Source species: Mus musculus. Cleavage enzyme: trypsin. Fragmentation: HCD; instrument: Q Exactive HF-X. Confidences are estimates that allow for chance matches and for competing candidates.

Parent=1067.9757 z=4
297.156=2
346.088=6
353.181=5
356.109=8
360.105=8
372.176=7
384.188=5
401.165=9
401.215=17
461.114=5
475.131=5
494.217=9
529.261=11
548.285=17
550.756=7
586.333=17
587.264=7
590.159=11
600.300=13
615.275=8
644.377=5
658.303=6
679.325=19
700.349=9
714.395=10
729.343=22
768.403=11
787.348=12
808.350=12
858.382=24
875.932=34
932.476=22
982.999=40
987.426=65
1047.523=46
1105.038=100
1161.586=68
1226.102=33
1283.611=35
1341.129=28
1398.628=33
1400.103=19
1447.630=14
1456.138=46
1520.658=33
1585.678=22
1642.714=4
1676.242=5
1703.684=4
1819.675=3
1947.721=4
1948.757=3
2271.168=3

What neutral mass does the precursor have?
M = (m/z − 1.00728) × 4 = 4267.874 Da.

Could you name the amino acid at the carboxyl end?
Arginine, i.e. R.

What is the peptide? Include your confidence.
- AEAEKAEEELEEDDDDELDETLSERLWGLTEMFPER - confident

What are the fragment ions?
internal DDD 346.088
internal EDD 360.105
internal EEL 372.176
y3-NH3 384.188
b4 401.165
y3 401.215
internal DDDD 461.114
internal EDDD 475.131
b9 2+ 494.217
b5 529.261
y4 548.285
b10 2+ 550.756
b6 600.300
b11 2+ 615.275
y5 679.325
b7 729.343
b8 858.382
y14 2+ 875.932
y15 2+ 932.476
y16 2+ 982.999
b9 987.426
y17 2+ 1047.523
y18 2+ 1105.038
y19 2+ 1161.586
y20 2+ 1226.102
y21 2+ 1283.611
y22 2+ 1341.129
y23 2+ 1398.628
y24-NH3 2+ 1447.630
y24 2+ 1456.138
y25 2+ 1520.658
b15 1703.684
b17 1947.721